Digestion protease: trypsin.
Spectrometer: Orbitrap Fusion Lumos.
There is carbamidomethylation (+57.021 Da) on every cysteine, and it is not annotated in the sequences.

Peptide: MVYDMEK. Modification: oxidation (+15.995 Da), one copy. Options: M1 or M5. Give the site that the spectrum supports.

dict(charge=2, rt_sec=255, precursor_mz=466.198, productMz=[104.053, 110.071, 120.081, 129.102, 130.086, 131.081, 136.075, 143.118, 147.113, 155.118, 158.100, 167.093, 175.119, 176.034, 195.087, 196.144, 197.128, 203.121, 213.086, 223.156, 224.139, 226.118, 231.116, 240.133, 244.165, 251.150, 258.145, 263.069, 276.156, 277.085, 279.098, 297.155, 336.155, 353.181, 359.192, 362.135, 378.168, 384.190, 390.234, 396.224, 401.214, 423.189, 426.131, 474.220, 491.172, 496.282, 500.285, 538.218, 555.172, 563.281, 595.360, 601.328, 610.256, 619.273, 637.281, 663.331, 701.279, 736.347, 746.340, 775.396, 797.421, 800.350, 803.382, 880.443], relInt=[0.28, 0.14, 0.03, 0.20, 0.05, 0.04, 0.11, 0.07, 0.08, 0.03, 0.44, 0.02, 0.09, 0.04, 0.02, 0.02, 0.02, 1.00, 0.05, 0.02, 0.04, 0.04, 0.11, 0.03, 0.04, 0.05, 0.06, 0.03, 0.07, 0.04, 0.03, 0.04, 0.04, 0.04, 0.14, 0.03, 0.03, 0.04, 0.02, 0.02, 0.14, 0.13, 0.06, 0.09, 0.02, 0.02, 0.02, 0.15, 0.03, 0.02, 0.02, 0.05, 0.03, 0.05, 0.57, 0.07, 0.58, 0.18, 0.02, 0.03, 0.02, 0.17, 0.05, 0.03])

Judged by y4 at 538.218, y5 at 701.279 and y6 at 800.350, the fit is to M5 and not to M1. Modified at M5: MVYDM(+15.99)EK.

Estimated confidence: 99%
Assignments:
m/z 104.05: immonium M
m/z 129.10: y1-H2O
m/z 130.09: y1-NH3
m/z 136.08: immonium Y
m/z 147.11: y1
m/z 203.12: a2
m/z 231.12: b2
m/z 258.15: y2-H2O
m/z 263.07: DM(+15.99) internal
m/z 276.16: y2
m/z 277.09: M(+15.99)E internal
m/z 279.10: YD internal
m/z 359.19: y3-CH4SO
m/z 378.17: VYD internal
m/z 423.19: y3
m/z 426.13: YDM(+15.99) internal
m/z 474.22: y4-CH4SO
m/z 538.22: y4
m/z 555.17: YDM(+15.99)E internal
m/z 637.28: y5-CH4SO
m/z 701.28: y5
m/z 736.35: y6-CH4SO
m/z 800.35: y6
Likely interfering peptide: KAPQAVSDTVPER (3+, m/z 466.59): y1 175.12, y3 401.21, y4 500.29, b6 595.36, y5 601.33